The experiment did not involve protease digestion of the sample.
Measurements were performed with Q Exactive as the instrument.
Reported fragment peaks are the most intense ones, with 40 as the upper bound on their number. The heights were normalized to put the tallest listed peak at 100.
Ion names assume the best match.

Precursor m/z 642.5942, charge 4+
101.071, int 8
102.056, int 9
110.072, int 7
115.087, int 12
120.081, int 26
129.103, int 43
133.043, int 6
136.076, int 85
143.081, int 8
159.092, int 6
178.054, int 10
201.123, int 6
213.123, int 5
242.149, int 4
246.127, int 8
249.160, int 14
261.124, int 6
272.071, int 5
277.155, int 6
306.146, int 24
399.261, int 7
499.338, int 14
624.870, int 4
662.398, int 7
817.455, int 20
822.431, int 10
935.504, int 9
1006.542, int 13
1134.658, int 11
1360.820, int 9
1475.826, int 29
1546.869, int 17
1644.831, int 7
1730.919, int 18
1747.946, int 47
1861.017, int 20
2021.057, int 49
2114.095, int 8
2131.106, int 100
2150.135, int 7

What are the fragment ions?
y4 (499.34) | y5 (662.40) | y6 (822.43) | y7 (935.50) | y8 (1006.54) | y9 (1134.66) | y11 (1360.82) | y12 (1475.83) | y13 (1546.87) | y14²⁺ (817.46) | y15 (1747.95) | y16 (1861.02) | y17 (2021.06) | b2 (143.08) | b3 (306.15) | y1-H2O (129.10) | y15-NH3 (1730.92) | y18-H2O (2131.11) | a2 (115.09) | int(LQ) (242.15) | int(YL-CO) (249.16) | int(YP) (261.12) | int(YL) (277.16) | imm Q (101.07) | imm C(cam) (133.04) | imm Y (136.08)

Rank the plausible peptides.
AAYLQC[+57.0215]LNSADLLKALC[+57.0215]YPRVK [0.99]

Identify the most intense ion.
At m/z 2131.106 the ion is y18-H2O, which denotes the last 18 residues (QCLNSADLLKALCYPRVK), charge 1+ after loss of water.